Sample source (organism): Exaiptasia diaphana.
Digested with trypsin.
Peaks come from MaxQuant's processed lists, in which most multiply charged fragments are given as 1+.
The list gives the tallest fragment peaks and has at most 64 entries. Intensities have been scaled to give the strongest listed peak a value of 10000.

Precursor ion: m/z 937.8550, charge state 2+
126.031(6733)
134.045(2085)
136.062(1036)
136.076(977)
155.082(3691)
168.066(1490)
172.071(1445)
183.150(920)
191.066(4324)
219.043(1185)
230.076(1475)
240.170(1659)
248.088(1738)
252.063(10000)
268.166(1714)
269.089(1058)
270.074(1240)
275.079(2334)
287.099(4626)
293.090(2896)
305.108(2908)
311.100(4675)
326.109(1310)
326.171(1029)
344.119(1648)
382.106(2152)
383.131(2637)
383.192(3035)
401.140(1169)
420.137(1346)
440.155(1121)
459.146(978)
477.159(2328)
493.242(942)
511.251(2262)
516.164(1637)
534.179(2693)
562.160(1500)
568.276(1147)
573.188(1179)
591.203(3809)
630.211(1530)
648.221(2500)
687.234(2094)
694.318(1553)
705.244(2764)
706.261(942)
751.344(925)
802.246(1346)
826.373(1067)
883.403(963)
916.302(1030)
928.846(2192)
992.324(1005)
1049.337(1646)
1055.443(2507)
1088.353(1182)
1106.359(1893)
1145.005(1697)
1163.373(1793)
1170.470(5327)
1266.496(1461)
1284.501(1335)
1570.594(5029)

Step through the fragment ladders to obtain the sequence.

Neutral precursor mass: 1873.695 Da, from m/z 937.8550 at charge 2+.

Beginning at water plus a proton (19.018), read the y ions from the C-terminus:
y1 134.045: +115.027 = D
y2 191.066: +57.021 = G
y3 248.088: +57.022 = G
y4 305.108: +57.020 = G
y5 420.137: +115.029 = D
y6 477.159: +57.022 = G
y7 534.179: +57.020 = G
y8 591.203: +57.024 = G
y9 648.221: +57.018 = G
y10 705.244: +57.023 = G
y? 992.324: +287.080 = a stretch of undetermined residues
y? 1049.337: +57.013 = G
y? 1106.359: +57.022 = G
y? 1163.373: +57.014 = G
Spacing between the final y ion and MH+: 711.33 = a stretch of undetermined residues

b series, reading in from the N-terminus, initial value a proton (1.007):
b2 155.082: +154.075 = a mass that would fit G + P
b3 268.166: +113.084 = L/I
b4 383.192: +115.026 = D
b5 511.251: +128.059 = Q
b6 568.276: +57.025 = G
b? 826.373: +258.097 = a mass that would fit E + E
b? 883.403: +57.030 = G
b? 1055.443: +172.040 = a mass that would fit D + G
b? 1170.470: +115.027 = D
b? 1284.501: +114.031 = a mass that would fit N, or G + G
b? 1570.594: +286.093 = a stretch of undetermined residues

The complement of y 1163.373 lies 144.06 from b 568.276: a mass that would fit G + S

Together the steps give <154.075>LDQG<144.06>GGG<172.040>DGGGGGDGGGD, with each open stretch written as its mass. L = Leu or Ile.

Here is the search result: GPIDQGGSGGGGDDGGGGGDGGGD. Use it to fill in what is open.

- GP: calculated 154.074, observed 154.075
- GS: calculated 144.053, observed 144.06
- GD: calculated 172.048, observed 172.040
The whole peptide comes to 1873.695 Da, against 1873.695 measured.

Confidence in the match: very strong, 99%
Peak labels:
134.045  y1
191.066  y2
248.088  y3
305.108  y4
420.137  y5
477.159  y6
534.179  y7
591.203  y8
648.221  y9
705.244  y10
992.324  y13
1049.337  y14
1106.359  y15
1163.373  y16
155.082  b2
268.166  b3
383.192  b4
511.251  b5
568.276  b6
826.373  b10
883.403  b11
1055.443  b13
1170.470  b14
1284.501  b16
1570.594  b20
230.076  y3-H2O
287.099  y4-H2O
459.146  y6-H2O
516.164  y7-H2O
573.188  y8-H2O
630.211  y9-H2O
687.234  y10-H2O
802.246  y11-H2O
1088.353  y15-H2O
493.242  b5-H2O
694.318  b8-H2O
751.344  b9-H2O
1266.496  b16-H2O
240.170  a3
928.846  prec-H2O^2+
172.071  int. GGG
326.171  int. PID